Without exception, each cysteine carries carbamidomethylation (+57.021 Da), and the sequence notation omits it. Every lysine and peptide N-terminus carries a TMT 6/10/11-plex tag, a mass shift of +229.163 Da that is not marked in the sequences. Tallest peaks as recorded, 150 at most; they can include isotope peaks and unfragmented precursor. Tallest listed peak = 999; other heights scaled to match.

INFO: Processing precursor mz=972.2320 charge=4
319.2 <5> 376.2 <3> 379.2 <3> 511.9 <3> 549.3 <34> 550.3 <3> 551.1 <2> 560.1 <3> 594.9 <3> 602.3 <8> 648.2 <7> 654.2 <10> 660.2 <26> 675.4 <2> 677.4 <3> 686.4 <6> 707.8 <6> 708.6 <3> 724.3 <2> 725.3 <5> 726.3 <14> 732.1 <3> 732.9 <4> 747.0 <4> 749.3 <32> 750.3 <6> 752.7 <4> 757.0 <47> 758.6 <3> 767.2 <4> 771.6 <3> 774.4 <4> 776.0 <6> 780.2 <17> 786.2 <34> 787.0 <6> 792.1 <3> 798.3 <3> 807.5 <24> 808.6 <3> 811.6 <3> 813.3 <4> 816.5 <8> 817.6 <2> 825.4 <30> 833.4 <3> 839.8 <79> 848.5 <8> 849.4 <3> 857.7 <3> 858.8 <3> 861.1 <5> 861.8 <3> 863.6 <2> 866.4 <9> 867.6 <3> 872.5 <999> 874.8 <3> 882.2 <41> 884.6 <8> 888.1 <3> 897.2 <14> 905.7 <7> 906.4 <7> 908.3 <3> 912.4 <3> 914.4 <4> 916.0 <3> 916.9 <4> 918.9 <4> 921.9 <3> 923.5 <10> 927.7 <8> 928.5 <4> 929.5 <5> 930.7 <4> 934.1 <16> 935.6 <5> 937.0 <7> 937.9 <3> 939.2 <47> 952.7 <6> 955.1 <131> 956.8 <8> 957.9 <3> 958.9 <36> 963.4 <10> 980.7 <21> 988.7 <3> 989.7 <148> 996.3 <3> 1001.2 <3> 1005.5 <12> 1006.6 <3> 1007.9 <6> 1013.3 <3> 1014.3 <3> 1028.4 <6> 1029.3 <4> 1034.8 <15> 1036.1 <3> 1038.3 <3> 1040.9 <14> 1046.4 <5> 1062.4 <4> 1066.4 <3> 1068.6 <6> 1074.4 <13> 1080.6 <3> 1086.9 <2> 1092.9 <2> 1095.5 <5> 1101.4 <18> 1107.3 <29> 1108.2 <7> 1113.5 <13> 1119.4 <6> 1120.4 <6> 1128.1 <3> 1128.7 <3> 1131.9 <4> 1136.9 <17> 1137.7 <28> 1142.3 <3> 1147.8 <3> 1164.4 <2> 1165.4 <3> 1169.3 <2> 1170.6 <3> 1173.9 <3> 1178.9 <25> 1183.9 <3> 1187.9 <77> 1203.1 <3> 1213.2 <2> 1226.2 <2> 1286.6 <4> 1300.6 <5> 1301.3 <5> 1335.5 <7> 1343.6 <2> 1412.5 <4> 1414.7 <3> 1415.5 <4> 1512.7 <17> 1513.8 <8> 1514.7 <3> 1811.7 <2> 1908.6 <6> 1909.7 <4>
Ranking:
1) KAEFPSSGSNSVLNTPPTTPES[+79.9663]PSSVTVTEGSR - 45%
2) KAEFPSSGSNSVLNTPPTTPESPS[+79.9663]SVTVTEGSR - 20%
3) KAEFPSSGSNSVLNTPPTTPESPSS[+79.9663]VTVTEGSR - 20%
4) other - 15%
Source protein: AT-rich interactive domain-containing protein 4B (ARID4B, Q4LE39)
Measured neutral mass: 3884.899 Da
Peaks accounted for for the first candidate:
y5 549.3
y5 13C 550.3
y7 749.3
y7 13C 750.3
y14(2+) 757.0
y15(2+) 807.5
b12(2+) 825.4
b13(2+) 882.2
b14(2+) 939.2
y18(2+) 955.1
b15(2+) 989.7
b19-H2O(2+) 1178.9
b19(2+) 1187.9

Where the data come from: The biological source of the sample is Homo sapiens. The study examines how short (3 h) amino acid withdrawal remodels the phosphoproteome of cytosolic and nuclear fractions of HEK293T cells. Fractionated samples from fed and starved cells were combined by TMT labelling, enriched for phosphopeptides and split into high-pH fractions. Sample conditions: strain: HEK293T; material: cells; extract: phosphopeptide enrichment (Fe-NTA); fraction: 6. Peptides were produced with trypsin as the protease. The instrument in this experiment was Orbitrap Fusion Lumos; ions were fragmented by CID. MS2 resolution: low (0.5 m/z tolerance).